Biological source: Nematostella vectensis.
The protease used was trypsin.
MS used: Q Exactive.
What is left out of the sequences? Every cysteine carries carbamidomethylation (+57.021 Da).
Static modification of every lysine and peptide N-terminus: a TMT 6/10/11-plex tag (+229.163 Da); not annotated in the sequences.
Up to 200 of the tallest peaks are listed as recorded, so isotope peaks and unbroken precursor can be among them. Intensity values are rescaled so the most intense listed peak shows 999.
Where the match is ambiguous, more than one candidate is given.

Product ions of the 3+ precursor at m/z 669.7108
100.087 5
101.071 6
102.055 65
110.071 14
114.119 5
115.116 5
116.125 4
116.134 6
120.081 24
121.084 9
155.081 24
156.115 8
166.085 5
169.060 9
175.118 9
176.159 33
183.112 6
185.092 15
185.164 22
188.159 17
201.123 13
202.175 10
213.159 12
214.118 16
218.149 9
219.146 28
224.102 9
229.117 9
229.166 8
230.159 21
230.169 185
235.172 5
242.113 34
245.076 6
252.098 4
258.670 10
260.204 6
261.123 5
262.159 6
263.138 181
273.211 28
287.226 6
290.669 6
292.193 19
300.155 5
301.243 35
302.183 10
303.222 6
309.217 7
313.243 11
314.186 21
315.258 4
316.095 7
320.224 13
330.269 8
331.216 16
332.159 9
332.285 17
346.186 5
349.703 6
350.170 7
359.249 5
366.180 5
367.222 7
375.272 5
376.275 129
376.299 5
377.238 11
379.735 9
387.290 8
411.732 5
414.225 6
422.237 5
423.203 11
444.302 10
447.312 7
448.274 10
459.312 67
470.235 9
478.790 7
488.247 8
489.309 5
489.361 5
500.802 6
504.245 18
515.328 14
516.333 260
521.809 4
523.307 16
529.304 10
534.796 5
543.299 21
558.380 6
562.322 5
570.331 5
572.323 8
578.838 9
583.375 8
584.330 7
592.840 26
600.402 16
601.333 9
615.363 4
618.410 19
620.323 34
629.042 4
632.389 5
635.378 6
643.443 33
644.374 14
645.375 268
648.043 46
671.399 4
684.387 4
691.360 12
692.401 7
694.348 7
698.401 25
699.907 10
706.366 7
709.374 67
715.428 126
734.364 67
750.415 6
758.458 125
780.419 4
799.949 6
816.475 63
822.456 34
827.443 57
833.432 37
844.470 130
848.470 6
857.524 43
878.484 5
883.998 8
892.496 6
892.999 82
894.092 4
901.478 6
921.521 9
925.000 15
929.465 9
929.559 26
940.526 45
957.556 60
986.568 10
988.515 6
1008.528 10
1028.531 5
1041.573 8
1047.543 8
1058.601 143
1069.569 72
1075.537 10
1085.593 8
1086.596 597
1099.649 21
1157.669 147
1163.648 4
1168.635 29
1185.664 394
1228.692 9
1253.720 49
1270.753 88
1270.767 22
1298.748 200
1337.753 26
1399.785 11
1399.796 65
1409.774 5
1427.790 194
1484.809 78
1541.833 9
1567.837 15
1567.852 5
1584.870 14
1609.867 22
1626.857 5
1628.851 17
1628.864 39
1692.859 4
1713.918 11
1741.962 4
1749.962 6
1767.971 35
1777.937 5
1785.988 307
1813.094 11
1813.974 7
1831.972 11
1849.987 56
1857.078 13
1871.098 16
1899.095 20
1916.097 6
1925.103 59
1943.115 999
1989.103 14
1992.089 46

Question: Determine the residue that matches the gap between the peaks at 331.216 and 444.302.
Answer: Observed difference: 113.086. Matching residue: leucine or isoleucine (L/I). Residue mass: 113.084.

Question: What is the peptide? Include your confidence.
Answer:
* TLRDELEVIEGM[+15.9949]K 99%

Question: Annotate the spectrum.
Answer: 102.055 immonium E, 230.159 y2-CH4SO++, 230.169 whole tag, 258.670 y3-CH4SO++, 262.159 y2++, 290.669 y3++, 292.193 b3-NH3++, 300.155 int. IEG, 303.222 a1, 331.216 b1, 346.186 y4-H2O++, 349.703 b4-NH3++, 359.249 y1-NH3, 376.275 y1, 379.735 y5-CH4SO++, 411.732 y5++, 414.225 b5-NH3++, 444.302 b2, 459.312 y2-CH4SO, 516.333 y3-CH4SO, 523.307 y2, 534.796 b7-H2O++, 562.322 y3-H2O, 583.375 b3-NH3, 584.330 b8-H2O++, 600.402 b3, 645.375 y4-CH4SO, 691.360 y4-H2O, 698.401 b4-NH3, 709.374 y4, 715.428 b4, 758.458 y5-CH4SO, 816.475 a5, 822.456 y5, 827.443 b5-NH3, 844.470 b5, 857.524 y6-CH4SO, 921.521 y6, 929.559 a6, 940.526 b6-NH3, 957.556 b6, 986.568 y7-CH4SO, 1058.601 a7, 1069.569 b7-NH3, 1086.596 b7, 1099.649 y8-CH4SO, 1157.669 a8, 1163.648 y8, 1168.635 b8-NH3, 1185.664 b8, 1228.692 y9-CH4SO, 1270.753 a9, 1298.748 b9, 1399.796 a10, 1409.774 b10-H2O, 1427.790 b10, 1484.809 b11, 1567.852 b12-CH4SO

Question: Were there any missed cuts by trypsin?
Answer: 1: after R3.

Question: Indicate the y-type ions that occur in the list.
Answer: y1, y2, y3, y4, y5, y6 and y8.